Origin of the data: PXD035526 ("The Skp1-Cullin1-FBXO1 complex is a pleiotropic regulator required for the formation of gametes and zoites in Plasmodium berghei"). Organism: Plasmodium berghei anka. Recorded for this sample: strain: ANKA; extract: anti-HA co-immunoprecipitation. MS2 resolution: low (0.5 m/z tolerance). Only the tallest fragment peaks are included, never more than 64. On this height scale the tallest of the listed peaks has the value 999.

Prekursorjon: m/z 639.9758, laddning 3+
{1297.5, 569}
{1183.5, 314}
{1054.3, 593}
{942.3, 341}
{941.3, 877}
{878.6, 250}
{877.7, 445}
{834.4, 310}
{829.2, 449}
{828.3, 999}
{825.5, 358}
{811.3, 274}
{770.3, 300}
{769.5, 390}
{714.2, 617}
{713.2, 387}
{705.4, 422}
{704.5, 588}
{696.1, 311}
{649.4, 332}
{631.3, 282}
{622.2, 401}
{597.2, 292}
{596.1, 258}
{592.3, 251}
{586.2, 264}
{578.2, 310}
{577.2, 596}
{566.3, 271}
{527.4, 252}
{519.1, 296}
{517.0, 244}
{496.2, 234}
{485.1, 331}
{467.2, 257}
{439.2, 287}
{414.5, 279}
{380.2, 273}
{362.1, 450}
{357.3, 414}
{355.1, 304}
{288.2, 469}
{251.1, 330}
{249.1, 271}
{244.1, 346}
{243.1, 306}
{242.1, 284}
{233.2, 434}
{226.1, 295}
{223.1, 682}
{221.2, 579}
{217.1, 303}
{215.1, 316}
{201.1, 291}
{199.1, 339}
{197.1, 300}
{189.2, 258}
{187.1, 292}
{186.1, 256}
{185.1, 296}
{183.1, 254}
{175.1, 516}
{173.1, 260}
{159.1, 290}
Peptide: YSELQNELINHC[+57.0215]EIR (very strong, 99%)
Chemical formula: C81H128N24O28S
Calculated monoisotopic mass: 1916.9051 Da
Matched intensity: 45%
Order not shown by the fragments: C12-E13
Fragment ions: 175.1 = y1; 223.1 = a2; 251.1 = b2; 288.2 = y2; 362.1 = b3-H2O; 380.2 = b3; 414.5 = y6^2; 519.1 = y8-NH3^2 or y8-H2O^2; 577.2 = y4; 592.3 = y9^2; 649.4 = y10^2; 713.2 = y11^2; 714.2 = y5; 811.3 = y6-NH3; 828.3 = y6; 829.2 = y6 13C; 834.4 = y13^2; 877.7 = y14^2; 941.3 = y7; 942.3 = y7 13C; 1054.3 = y8; 1183.5 = y9; 1297.5 = y10